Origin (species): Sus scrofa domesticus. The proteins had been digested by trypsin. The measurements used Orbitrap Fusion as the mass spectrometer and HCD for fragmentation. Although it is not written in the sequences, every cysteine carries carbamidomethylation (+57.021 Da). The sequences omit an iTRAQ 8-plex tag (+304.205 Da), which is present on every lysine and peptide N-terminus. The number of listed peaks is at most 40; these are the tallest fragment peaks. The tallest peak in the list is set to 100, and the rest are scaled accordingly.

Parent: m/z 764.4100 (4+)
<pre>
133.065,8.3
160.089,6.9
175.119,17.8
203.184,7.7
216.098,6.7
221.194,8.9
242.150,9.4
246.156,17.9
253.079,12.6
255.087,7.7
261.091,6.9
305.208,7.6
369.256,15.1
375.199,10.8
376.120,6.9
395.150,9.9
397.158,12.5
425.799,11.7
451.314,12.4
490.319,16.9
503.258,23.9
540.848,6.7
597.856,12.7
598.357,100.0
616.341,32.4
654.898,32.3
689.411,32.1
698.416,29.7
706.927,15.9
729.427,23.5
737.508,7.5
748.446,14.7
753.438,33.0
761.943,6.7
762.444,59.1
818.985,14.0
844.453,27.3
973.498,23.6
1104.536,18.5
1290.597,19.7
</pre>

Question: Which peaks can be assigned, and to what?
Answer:
m/z 175.12: y1
m/z 216.10: internal-SQ
m/z 242.15: internal-QI
m/z 246.16: y2
m/z 261.09: internal-EM
m/z 369.26: b1^2
m/z 375.20: y3
m/z 376.12: internal-MED
m/z 425.80: b2^2
m/z 490.32: b3^2
m/z 503.26: y4
m/z 540.85: b4^2
m/z 598.36: b5^2
m/z 616.34: y5
m/z 654.90: b6^2
m/z 689.41: b7-H2O^2
m/z 698.42: b7^2
m/z 729.43: y6
m/z 737.51: b1
m/z 753.44: b8-H2O^2
m/z 762.44: b8^2
m/z 818.99: b9^2
m/z 844.45: y7
m/z 973.50: y8
m/z 1104.54: y9
m/z 1290.60: y11

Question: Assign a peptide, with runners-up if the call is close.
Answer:
- KLETDISQIQGEMEDIIQEAR: firm

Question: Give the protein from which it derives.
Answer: Myosin-1 (MYH1, Q9TV61), residues 1733 to 1753; the same sequence is also encoded elsewhere (other genes: 11).